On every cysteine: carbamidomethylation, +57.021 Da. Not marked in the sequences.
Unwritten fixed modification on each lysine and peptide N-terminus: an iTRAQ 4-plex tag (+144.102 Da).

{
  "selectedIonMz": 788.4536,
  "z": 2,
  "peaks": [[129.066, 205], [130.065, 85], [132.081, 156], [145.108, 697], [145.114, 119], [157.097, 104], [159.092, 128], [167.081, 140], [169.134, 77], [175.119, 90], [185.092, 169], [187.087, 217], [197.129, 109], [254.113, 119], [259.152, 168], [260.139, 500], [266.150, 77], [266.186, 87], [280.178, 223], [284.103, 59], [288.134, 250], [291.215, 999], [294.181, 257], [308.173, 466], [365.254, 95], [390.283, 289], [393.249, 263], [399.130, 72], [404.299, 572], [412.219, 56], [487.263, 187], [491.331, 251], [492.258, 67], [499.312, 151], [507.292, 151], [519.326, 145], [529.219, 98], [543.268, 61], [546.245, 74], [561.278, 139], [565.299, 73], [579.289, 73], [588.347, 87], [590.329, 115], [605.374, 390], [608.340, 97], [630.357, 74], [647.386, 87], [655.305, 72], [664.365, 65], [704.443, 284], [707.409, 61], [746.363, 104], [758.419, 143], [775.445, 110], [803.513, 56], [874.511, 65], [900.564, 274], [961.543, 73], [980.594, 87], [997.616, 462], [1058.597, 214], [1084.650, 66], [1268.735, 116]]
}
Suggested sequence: YPSSPPVVNTVK (prob. 99%)
Monoisotopic mass: 1574.8912 Da
Precursor mass error: +0.9 ppm
Intensity explained: 58%
Backbone bonds with an ion: 10 of 11
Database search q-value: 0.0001
From protein: Carboxylesterase 1D (Ces1d, Q8VCT4)
Position in protein: 19-30
Order not fixed by the main ion series: P2-S3
Interpreted peaks: 291.215 = y1 | 390.283 = y2 | 491.331 = y3 | 605.374 = y4 | 704.443 = y5 | 803.513 = y6 | 900.564 = y7 | 997.616 = y8 | 499.312 = y8 2+ | 1084.650 = y9 | 1268.735 = y11 | 308.173 = b1 | 492.258 = b3 | 579.289 = b4 | 588.347 = y4-NH3 | 980.594 = y8-NH3 | 561.278 = b4-H2O | 280.178 = a1 | 157.097 = int PS-CO | 167.081 = int PS-H2O | 169.134 = int PV-CO | 185.092 = int PS | 197.129 = int PV | 294.181 = int PPV | 393.249 = int PPVV | 507.292 = int PPVVN | 565.299 = int PSSPPV | 608.340 = int PPVVNT | 145.108 = tag ion

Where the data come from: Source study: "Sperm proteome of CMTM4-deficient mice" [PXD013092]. The biological material was derived from Mus musculus. Sample details: material: sperm; itraq mix: Cmtm4 knockout and wild type. The protein sample was treated with trypsin for digestion. Mass spectrometer: Q Exactive.